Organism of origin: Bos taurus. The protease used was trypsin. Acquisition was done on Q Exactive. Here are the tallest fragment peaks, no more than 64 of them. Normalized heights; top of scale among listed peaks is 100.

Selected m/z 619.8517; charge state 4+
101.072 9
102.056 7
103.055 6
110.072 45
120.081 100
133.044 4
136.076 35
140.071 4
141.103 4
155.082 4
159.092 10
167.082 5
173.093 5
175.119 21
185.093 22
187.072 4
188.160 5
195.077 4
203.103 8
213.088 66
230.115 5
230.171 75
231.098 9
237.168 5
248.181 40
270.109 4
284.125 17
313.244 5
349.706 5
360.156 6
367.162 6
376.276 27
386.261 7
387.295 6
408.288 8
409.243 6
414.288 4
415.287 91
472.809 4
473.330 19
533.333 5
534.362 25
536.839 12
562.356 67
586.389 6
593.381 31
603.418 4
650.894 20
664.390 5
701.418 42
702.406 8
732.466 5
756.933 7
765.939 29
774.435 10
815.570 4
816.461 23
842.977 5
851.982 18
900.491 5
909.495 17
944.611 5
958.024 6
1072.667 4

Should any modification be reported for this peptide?
Yes. Modification entry: a TMT 6/10/11-plex tag on K2 and a TMT 6/10/11-plex tag on K17.

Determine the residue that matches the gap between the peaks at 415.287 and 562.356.
Gap 147.069: phenylalanine (F), residue mass 147.068.

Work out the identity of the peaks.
{"175.119": "y1+", "603.418": "y3+", "815.570": "y5+", "408.288": "y5++", "944.611": "y6+", "472.809": "y6++", "1072.667": "y7+", "536.839": "y7++", "593.381": "y8++", "650.894": "y9++", "701.418": "y10++", "765.939": "y11++", "816.461": "y12++", "851.982": "y13++", "909.495": "y14++", "958.024": "y15++", "415.287": "b2+", "562.356": "b3+", "774.435": "b5+", "586.389": "y3-NH3+", "756.933": "y11-H2O++", "842.977": "y13-H2O++", "900.491": "y14-H2O++", "387.295": "a2+", "534.362": "a3+", "155.082": "internal-AT-H2O", "173.093": "internal-AT", "185.093": "internal-PD-CO", "187.072": "internal-DA", "203.103": "internal-TE-CO", "213.088": "internal-PD", "231.098": "internal-TE", "284.125": "internal-PDA", "360.156": "internal-FPD", "101.072": "Imm-Q", "102.056": "Imm-E", "120.081": "Imm-F", "230.171": "intact tag"}

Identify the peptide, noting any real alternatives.
GK[+229.1629]FPDATETDLQELVAK[+229.1629]R
Estimated confidence: 99%

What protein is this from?
Vitamin D-binding protein (GC, Q3MHN5), residues 427 to 444 (not unique: other genes encoding it, 1).

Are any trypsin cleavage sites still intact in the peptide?
2, located after K2 and K17.

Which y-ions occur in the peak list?
y1, y3, y5, y6, y7, y8, y9, y10, y11, y12, y13, y14 and y15.